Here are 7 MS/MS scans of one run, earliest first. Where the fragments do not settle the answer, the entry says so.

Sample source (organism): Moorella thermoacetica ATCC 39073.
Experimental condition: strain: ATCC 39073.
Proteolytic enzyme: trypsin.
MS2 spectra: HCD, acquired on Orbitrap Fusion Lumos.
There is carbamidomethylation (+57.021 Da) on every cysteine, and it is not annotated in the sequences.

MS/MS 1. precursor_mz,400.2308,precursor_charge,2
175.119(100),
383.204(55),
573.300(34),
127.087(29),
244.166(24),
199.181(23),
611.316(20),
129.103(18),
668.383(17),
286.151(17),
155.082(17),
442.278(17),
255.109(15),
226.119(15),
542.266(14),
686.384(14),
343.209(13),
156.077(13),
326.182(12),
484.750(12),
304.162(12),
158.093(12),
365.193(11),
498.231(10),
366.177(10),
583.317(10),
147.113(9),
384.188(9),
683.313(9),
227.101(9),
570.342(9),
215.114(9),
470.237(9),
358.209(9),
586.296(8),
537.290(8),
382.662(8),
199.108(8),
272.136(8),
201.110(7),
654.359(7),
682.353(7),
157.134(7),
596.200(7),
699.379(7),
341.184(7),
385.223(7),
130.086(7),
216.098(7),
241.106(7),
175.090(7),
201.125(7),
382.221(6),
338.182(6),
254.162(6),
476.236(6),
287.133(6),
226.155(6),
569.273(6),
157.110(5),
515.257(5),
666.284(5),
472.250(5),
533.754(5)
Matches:
#1 RNSVPAR [0.50]
#2 VEQVPAR with an M+1 precursor [0.10]
More than one sequence is compatible with the scan.
Peak identities, assuming the first:
175.119(100) <y1>,
383.204(55) <?>,
573.300(34) <?>,
127.087(29) <?>,
244.166(24) <?>,
199.181(23) <?>,
611.316(20) <?>,
129.103(18) <?>,
668.383(17) <?>,
286.151(17) <?>,
155.082(17) <?>,
442.278(17) <y4>,
255.109(15) <?>,
226.119(15) <?>,
542.266(14) <?>,
686.384(14) <?>,
343.209(13) <y3>,
156.077(13) <?>,
326.182(12) <y3-NH3>,
484.750(12) <?>,
304.162(12) <?>,
158.093(12) <y1-NH3>,
365.193(11) <?>,
498.231(10) <?>,
366.177(10) <?>,
583.317(10) <?>,
147.113(9) <?>,
384.188(9) <?>,
683.313(9) <?>,
227.101(9) <?>,
570.342(9) <?>,
215.114(9) <?>,
470.237(9) <?>,
358.209(9) <?>,
586.296(8) <?>,
537.290(8) <?>,
382.662(8) <?>,
199.108(8) <?>,
272.136(8) <?>,
201.110(7) <?>,
654.359(7) <?>,
682.353(7) <?>,
157.134(7) <?>,
596.200(7) <?>,
699.379(7) <?>,
341.184(7) <?>,
385.223(7) <?>,
130.086(7) <?>,
216.098(7) <?>,
241.106(7) <?>,
175.090(7) <?>,
201.125(7) <?>,
382.221(6) <?>,
338.182(6) <?>,
254.162(6) <?>,
476.236(6) <?>,
287.133(6) <?>,
226.155(6) <?>,
569.273(6) <?>,
157.110(5) <y1-H2O>,
515.257(5) <?>,
666.284(5) <?>,
472.250(5) <?>,
533.754(5) <?>

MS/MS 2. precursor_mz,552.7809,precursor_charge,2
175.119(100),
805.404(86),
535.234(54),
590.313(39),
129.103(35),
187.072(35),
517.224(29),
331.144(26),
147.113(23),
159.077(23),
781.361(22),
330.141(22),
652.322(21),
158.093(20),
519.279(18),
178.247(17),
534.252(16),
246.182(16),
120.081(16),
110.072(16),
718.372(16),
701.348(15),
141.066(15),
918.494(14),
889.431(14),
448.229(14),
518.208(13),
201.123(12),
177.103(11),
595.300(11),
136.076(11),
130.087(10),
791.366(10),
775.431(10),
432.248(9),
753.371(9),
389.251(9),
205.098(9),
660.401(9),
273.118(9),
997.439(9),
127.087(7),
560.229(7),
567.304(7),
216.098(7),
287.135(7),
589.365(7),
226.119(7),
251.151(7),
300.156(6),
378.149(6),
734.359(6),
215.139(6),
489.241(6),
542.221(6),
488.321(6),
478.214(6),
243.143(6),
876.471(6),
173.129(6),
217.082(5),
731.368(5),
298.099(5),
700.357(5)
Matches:
#1 GEISQASGEVK [0.99]
Monoisotopic mass: 1103.5459 Da | Error: +1.2 ppm | Explained intensity: 36% | Peptide ends: one end was not made by the enzyme | Residues whose order the peaks leave open: G1-E2, G8-E9
Peak identities:
175.119(100) <?>,
805.404(86) <y8>,
535.234(54) <?>,
590.313(39) <y6>,
129.103(35) <y1-H2O>,
187.072(35) <b2>,
517.224(29) <?>,
331.144(26) <?>,
147.113(23) <y1>,
159.077(23) <a2>,
781.361(22) <?>,
330.141(22) <?>,
652.322(21) <?>,
158.093(20) <?>,
519.279(18) <y5>,
178.247(17) <?>,
534.252(16) <?>,
246.182(16) <y2>,
120.081(16) <?>,
110.072(16) <?>,
718.372(16) <y7>,
701.348(15) <y7-NH3>,
141.066(15) <?>,
918.494(14) <y9>,
889.431(14) <?>,
448.229(14) <?>,
518.208(13) <?>,
201.123(12) <?>,
177.103(11) <?>,
595.300(11) <?>,
136.076(11) <?>,
130.087(10) <y1-NH3>,
791.366(10) <?>,
775.431(10) <?>,
432.248(9) <y4>,
753.371(9) <?>,
389.251(9) <?>,
205.098(9) <?>,
660.401(9) <?>,
273.118(9) <?>,
997.439(9) <?>,
127.087(7) <?>,
560.229(7) <?>,
567.304(7) <?>,
216.098(7) <internal-ASG>,
287.135(7) <internal-SQA>,
589.365(7) <?>,
226.119(7) <?>,
251.151(7) <?>,
300.156(6) <b3>,
378.149(6) <?>,
734.359(6) <?>,
215.139(6) <?>,
489.241(6) <?>,
542.221(6) <?>,
488.321(6) <?>,
478.214(6) <?>,
243.143(6) <?>,
876.471(6) <?>,
173.129(6) <?>,
217.082(5) <?>,
731.368(5) <?>,
298.099(5) <?>,
700.357(5) <y7-H2O>

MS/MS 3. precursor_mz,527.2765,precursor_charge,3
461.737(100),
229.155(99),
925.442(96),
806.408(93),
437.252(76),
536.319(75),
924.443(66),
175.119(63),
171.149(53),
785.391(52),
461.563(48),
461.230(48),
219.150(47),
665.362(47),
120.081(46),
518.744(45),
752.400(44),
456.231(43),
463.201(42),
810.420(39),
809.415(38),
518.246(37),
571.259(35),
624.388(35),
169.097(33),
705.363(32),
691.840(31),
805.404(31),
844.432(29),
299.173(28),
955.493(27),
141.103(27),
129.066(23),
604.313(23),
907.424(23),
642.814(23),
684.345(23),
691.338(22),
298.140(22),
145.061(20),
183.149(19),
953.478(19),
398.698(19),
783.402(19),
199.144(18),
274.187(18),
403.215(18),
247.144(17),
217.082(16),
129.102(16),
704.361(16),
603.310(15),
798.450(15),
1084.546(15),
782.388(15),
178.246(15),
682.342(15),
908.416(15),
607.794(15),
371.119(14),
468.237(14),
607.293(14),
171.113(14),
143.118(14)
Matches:
#1 VVPAEEGITIN[+0.9840]HSGR [0.99]
Monoisotopic mass: 1578.8002 Da | Error: +4.7 ppm | Explained intensity: 25% | Residues whose order the peaks leave open: H12-G14
Peak identities:
461.737(100) <?>,
229.155(99) <?>,
925.442(96) <?>,
806.408(93) <?>,
437.252(76) <?>,
536.319(75) <?>,
924.443(66) <?>,
175.119(63) <y1>,
171.149(53) <a2>,
785.391(52) <y7>,
461.563(48) <y13+++ M+1>,
461.230(48) <y13+++>,
219.150(47) <?>,
665.362(47) <?>,
120.081(46) <?>,
518.744(45) <?>,
752.400(44) <?>,
456.231(43) <y4>,
463.201(42) <?>,
810.420(39) <?>,
809.415(38) <?>,
518.246(37) <?>,
571.259(35) <y5>,
624.388(35) <?>,
169.097(33) <?>,
705.363(32) <?>,
691.840(31) <y13++ M+1>,
805.404(31) <?>,
844.432(29) <?>,
299.173(28) <?>,
955.493(27) <y9>,
141.103(27) <?>,
129.066(23) <?>,
604.313(23) <?>,
907.424(23) <?>,
642.814(23) <y12++>,
684.345(23) <y6>,
691.338(22) <y13++>,
298.140(22) <?>,
145.061(20) <?>,
183.149(19) <?>,
953.478(19) <?>,
398.698(19) <?>,
783.402(19) <?>,
199.144(18) <b2>,
274.187(18) <?>,
403.215(18) <?>,
247.144(17) <?>,
217.082(16) <?>,
129.102(16) <?>,
704.361(16) <?>,
603.310(15) <?>,
798.450(15) <?>,
1084.546(15) <y10>,
782.388(15) <?>,
178.246(15) <?>,
682.342(15) <b7>,
908.416(15) <?>,
607.794(15) <y11++ M+1>,
371.119(14) <?>,
468.237(14) <?>,
607.293(14) <y11++>,
171.113(14) <?>,
143.118(14) <?>

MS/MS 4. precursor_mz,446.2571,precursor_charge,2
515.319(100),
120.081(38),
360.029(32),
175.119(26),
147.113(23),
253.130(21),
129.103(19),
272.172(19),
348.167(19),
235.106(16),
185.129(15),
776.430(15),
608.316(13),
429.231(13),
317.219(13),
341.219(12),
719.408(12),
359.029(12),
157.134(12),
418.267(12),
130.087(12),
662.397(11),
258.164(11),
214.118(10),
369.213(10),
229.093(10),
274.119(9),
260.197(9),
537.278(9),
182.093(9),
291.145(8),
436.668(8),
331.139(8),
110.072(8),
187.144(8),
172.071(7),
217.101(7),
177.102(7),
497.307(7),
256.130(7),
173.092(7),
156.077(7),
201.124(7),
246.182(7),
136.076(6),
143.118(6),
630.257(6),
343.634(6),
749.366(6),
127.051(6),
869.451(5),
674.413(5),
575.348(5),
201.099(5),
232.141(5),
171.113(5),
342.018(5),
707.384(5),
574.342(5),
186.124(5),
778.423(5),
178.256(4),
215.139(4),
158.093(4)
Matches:
#1 IAVAGLNPH [0.90]
Monoisotopic mass: 890.4974 Da | Error: +2.5 ppm | Explained intensity: 14% | Peptide ends: one end was not made by the enzyme | Residues whose order the peaks leave open: G5-N7
Peak identities:
515.319(100) <?>,
120.081(38) <?>,
360.029(32) <?>,
175.119(26) <?>,
147.113(23) <?>,
253.130(21) <y2>,
129.103(19) <?>,
272.172(19) <?>,
348.167(19) <?>,
235.106(16) <?>,
185.129(15) <b2>,
776.430(15) <?>,
608.316(13) <y6>,
429.231(13) <?>,
317.219(13) <?>,
341.219(12) <?>,
719.408(12) <b8-NH3>,
359.029(12) <?>,
157.134(12) <a2>,
418.267(12) <?>,
130.087(12) <?>,
662.397(11) <?>,
258.164(11) <?>,
214.118(10) <?>,
369.213(10) <?>,
229.093(10) <?>,
274.119(9) <?>,
260.197(9) <?>,
537.278(9) <y5>,
182.093(9) <?>,
291.145(8) <?>,
436.668(8) <?>,
331.139(8) <?>,
110.072(8) <imm(H)>,
187.144(8) <?>,
172.071(7) <?>,
217.101(7) <?>,
177.102(7) <?>,
497.307(7) <?>,
256.130(7) <?>,
173.092(7) <?>,
156.077(7) <y1>,
201.124(7) <?>,
246.182(7) <?>,
136.076(6) <?>,
143.118(6) <?>,
630.257(6) <?>,
343.634(6) <?>,
749.366(6) <?>,
127.051(6) <?>,
869.451(5) <?>,
674.413(5) <?>,
575.348(5) <?>,
201.099(5) <?>,
232.141(5) <?>,
171.113(5) <?>,
342.018(5) <?>,
707.384(5) <y7>,
574.342(5) <?>,
186.124(5) <?>,
778.423(5) <y8>,
178.256(4) <?>,
215.139(4) <?>,
158.093(4) <?>

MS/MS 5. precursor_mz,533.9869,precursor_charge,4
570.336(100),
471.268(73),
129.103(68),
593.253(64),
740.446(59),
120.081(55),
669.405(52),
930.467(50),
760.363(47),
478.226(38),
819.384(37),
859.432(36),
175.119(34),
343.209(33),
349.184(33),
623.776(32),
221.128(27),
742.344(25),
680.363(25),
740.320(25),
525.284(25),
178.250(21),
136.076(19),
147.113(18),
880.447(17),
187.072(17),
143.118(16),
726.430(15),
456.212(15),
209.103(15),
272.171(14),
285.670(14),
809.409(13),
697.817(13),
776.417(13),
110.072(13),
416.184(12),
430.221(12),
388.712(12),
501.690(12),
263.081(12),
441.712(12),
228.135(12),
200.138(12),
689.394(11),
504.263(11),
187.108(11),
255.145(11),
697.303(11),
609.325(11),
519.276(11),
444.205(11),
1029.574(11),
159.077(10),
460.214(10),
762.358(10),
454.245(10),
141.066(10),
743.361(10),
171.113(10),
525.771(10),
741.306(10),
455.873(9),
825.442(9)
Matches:
#1 AKEN[+0.9840]NIDHAHDFFDESSR [0.70]
#2 AKENN[+0.9840]IDHAHDFFDESSR [0.15]
The peaks do not settle the modification site.
Peak identities, assuming the first:
570.336(100) <?>,
471.268(73) <?>,
129.103(68) <?>,
593.253(64) <y5>,
740.446(59) <?>,
120.081(55) <imm(F)>,
669.405(52) <?>,
930.467(50) <?>,
760.363(47) <?>,
478.226(38) <y4>,
819.384(37) <?>,
859.432(36) <?>,
175.119(34) <y1>,
343.209(33) <?>,
349.184(33) <y3>,
623.776(32) <b11++>,
221.128(27) <?>,
742.344(25) <?>,
680.363(25) <?>,
740.320(25) <y6>,
525.284(25) <?>,
178.250(21) <?>,
136.076(19) <?>,
147.113(18) <?>,
880.447(17) <?>,
187.072(17) <?>,
143.118(16) <?>,
726.430(15) <?>,
456.212(15) <?>,
209.103(15) <?>,
272.171(14) <?>,
285.670(14) <?>,
809.409(13) <?>,
697.817(13) <?>,
776.417(13) <?>,
110.072(13) <imm(H)>,
416.184(12) <b11+++>,
430.221(12) <?>,
388.712(12) <?>,
501.690(12) <?>,
263.081(12) <?>,
441.712(12) <?>,
228.135(12) <?>,
200.138(12) <b2>,
689.394(11) <?>,
504.263(11) <?>,
187.108(11) <?>,
255.145(11) <?>,
697.303(11) <b12++>,
609.325(11) <?>,
519.276(11) <?>,
444.205(11) <b4>,
1029.574(11) <?>,
159.077(10) <?>,
460.214(10) <y4-H2O>,
762.358(10) <?>,
454.245(10) <?>,
141.066(10) <?>,
743.361(10) <?>,
171.113(10) <?>,
525.771(10) <?>,
741.306(10) <?>,
455.873(9) <?>,
825.442(9) <?>

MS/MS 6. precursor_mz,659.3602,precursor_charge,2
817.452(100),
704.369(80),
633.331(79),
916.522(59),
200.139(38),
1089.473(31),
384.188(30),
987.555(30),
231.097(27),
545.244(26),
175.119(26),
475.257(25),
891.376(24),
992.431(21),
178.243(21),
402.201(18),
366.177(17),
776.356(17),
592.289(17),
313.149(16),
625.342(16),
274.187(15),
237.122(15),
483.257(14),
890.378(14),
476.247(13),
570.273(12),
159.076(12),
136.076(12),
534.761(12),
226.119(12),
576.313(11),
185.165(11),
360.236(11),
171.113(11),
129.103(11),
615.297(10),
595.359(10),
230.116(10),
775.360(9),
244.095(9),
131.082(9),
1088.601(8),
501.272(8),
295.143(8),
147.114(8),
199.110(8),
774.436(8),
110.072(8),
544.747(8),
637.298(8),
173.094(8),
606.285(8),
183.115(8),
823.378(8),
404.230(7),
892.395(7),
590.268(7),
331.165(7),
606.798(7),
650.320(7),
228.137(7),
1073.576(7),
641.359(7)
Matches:
#1 SAATAVLAGTAGATR [0.99]
Monoisotopic mass: 1316.7048 Da | Error: +0.8 ppm | Explained intensity: 50% | Peptide ends: one end was not made by the enzyme | Residues whose order the peaks leave open: S1-A2, G12-T14
Peak identities:
817.452(100) <y9>,
704.369(80) <y8>,
633.331(79) <y7>,
916.522(59) <y10>,
200.139(38) <?>,
1089.473(31) <?>,
384.188(30) <b5-H2O>,
987.555(30) <y11>,
231.097(27) <?>,
545.244(26) <?>,
175.119(26) <y1>,
475.257(25) <y5>,
891.376(24) <?>,
992.431(21) <?>,
178.243(21) <?>,
402.201(18) <b5>,
366.177(17) <?>,
776.356(17) <?>,
592.289(17) <?>,
313.149(16) <b4-H2O>,
625.342(16) <?>,
274.187(15) <?>,
237.122(15) <?>,
483.257(14) <b6-H2O>,
890.378(14) <?>,
476.247(13) <?>,
570.273(12) <?>,
159.076(12) <b2>,
136.076(12) <?>,
534.761(12) <?>,
226.119(12) <?>,
576.313(11) <y6>,
185.165(11) <?>,
360.236(11) <?>,
171.113(11) <internal-AV>,
129.103(11) <?>,
615.297(10) <?>,
595.359(10) <?>,
230.116(10) <b3>,
775.360(9) <?>,
244.095(9) <?>,
131.082(9) <a2>,
1088.601(8) <y12>,
501.272(8) <b6>,
295.143(8) <?>,
147.114(8) <?>,
199.110(8) <?>,
774.436(8) <?>,
110.072(8) <?>,
544.747(8) <?>,
637.298(8) <?>,
173.094(8) <internal-AT>,
606.285(8) <?>,
183.115(8) <?>,
823.378(8) <?>,
404.230(7) <y4>,
892.395(7) <?>,
590.268(7) <?>,
331.165(7) <b4>,
606.798(7) <?>,
650.320(7) <?>,
228.137(7) <?>,
1073.576(7) <?>,
641.359(7) <?>

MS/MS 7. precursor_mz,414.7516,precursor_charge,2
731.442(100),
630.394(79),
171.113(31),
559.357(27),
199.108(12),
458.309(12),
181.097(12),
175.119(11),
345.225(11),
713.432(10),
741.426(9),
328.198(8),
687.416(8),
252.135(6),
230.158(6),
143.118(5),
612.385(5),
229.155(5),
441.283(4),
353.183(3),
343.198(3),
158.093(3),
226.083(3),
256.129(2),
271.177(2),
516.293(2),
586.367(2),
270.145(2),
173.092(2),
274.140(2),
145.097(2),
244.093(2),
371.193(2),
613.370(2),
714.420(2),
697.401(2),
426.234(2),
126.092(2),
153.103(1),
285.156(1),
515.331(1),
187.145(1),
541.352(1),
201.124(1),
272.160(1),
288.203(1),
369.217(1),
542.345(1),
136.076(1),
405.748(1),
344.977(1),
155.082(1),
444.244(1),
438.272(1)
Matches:
#1 PTATIGIR [0.99]
Monoisotopic mass: 827.4865 Da | Error: +2.6 ppm | Explained intensity: 86% | Peptide ends: one end was not made by the enzyme | Residues whose order the peaks leave open: none
Peak identities:
731.442(100) <y7>,
630.394(79) <y6>,
171.113(31) <a2>,
559.357(27) <y5>,
199.108(12) <b2>,
458.309(12) <y4>,
181.097(12) <b2-H2O>,
175.119(11) <y1>,
345.225(11) <y3>,
713.432(10) <y7-H2O>,
741.426(9) <?>,
328.198(8) <y3-NH3>,
687.416(8) <?>,
252.135(6) <b3-H2O>,
230.158(6) <?>,
143.118(5) <?>,
612.385(5) <y6-H2O>,
229.155(5) <?>,
441.283(4) <y4-NH3>,
353.183(3) <b4-H2O>,
343.198(3) <a4>,
158.093(3) <y1-NH3>,
226.083(3) <?>,
256.129(2) <internal-TAT-H2O>,
271.177(2) <y2-NH3>,
516.293(2) <?>,
586.367(2) <?>,
270.145(2) <b3>,
173.092(2) <internal-TA>,
274.140(2) <internal-TAT>,
145.097(2) <internal-TA-CO>,
244.093(2) <?>,
371.193(2) <b4>,
613.370(2) <y6-NH3>,
714.420(2) <y7-NH3>,
697.401(2) <?>,
426.234(2) <?>,
126.092(2) <?>,
153.103(1) <?>,
285.156(1) <?>,
515.331(1) <?>,
187.145(1) <?>,
541.352(1) <y5-H2O>,
201.124(1) <?>,
272.160(1) <internal-TIG>,
288.203(1) <y2>,
369.217(1) <?>,
542.345(1) <?>,
136.076(1) <?>,
405.748(1) <prec-H2O++>,
344.977(1) <?>,
155.082(1) <internal-TA-H2O>,
444.244(1) <?>,
438.272(1) <?>